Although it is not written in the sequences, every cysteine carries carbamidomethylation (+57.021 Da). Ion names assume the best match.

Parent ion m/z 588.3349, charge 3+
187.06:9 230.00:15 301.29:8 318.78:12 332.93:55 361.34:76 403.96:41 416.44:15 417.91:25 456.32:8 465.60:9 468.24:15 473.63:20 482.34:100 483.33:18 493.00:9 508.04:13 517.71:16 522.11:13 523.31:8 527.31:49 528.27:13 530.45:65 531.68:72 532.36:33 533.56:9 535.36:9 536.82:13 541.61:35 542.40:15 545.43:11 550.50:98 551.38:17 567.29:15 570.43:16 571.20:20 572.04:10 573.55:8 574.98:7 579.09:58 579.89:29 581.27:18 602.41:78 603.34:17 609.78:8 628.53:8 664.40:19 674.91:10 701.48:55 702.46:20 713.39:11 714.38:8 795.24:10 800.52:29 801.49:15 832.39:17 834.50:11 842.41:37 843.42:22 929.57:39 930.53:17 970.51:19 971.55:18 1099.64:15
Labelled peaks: 482.34 -> b9 2+ | 550.50 -> y10 2+ | 602.41 -> y5 | 361.34 -> b7 2+ | 531.68 -> b10 2+ | 701.48 -> y6 | 332.93 -> b6 2+ | 527.31 -> b5 | 929.57 -> y8 | 800.52 -> y7 | 417.91 -> b8 2+ | 702.46 -> y6 isotope | 664.40 -> b6 | 581.27 -> b11 2+ | 603.34 -> y5 isotope | 930.53 -> y8 isotope | 416.44 -> y3 | 801.49 -> y7 isotope | 1099.64 -> y10 | 522.11 -> y9 2+ | 528.27 -> b5 isotope | 834.50 -> b8 | 545.43 -> y4 | 795.24 -> b15 2+ or y15-H2O 2+ | 465.60 -> y8 2+ | 456.32 -> b4
Ranking:
- RNNAAHGIEVVGEKLR (secure)
Modifications: none
Chemical formula: C74H127N27O23
Theoretical neutral mass: 1761.9598 Da
Precursor error: +13.1 ppm
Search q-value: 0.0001
Stretches of unproven order: R1-A4, K14-R16

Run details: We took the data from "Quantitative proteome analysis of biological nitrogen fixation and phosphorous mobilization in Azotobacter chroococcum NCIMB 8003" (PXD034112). Sample details: organism: Azotobacter chroococcum; strain: NCIMB 8003; material: cells. The proteins had been digested by trypsin. Which instrument and fragmentation? Orbitrap Fusion and CID. The fragment scans are low resolution (about ±0.5 m/z).